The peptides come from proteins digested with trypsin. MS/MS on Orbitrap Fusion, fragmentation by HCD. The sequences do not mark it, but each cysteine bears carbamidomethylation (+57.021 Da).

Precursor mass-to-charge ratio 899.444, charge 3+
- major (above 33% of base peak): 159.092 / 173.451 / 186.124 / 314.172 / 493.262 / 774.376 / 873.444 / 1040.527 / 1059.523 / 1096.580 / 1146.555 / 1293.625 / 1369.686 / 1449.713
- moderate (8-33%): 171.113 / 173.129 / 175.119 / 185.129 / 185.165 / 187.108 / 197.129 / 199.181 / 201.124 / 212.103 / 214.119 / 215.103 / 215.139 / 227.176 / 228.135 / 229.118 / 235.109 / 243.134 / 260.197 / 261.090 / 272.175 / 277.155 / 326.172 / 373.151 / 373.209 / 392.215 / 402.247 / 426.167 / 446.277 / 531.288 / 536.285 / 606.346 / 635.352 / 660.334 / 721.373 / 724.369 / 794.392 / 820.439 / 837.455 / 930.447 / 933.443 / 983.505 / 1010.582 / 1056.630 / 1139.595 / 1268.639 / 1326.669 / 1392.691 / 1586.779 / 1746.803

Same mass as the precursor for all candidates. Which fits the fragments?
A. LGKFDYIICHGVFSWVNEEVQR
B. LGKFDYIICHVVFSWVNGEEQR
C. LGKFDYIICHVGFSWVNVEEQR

Which one? A, LGKFDYIICHGVFSWVNEEVQR. Compare the matched b and y ions: 18 for A, 9 for B and 15 for C.

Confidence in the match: probable, 90%
Marked peaks: 175.119 -> y1 +R; 402.247 -> y3 +VQ; 531.288 -> y4 +E; 660.334 -> y5 +E; 774.376 -> y6 +N; 873.444 -> y7 +V; 1059.523 -> y8 +W; 1146.555 -> y9 +S; 1293.625 -> y10 +F; 1392.691 -> y11 +V; 1449.713 -> y12 +G; 1586.779 -> y13 +H; 1746.803 -> y14 +C; 930.447 -> y15(2+) +I; 171.113 -> b2 +LG; 446.277 -> b4 +KF; 724.369 -> b6 +DY; 837.455 -> b7 +I; 426.167 -> int. FDY; 159.092 -> immonium W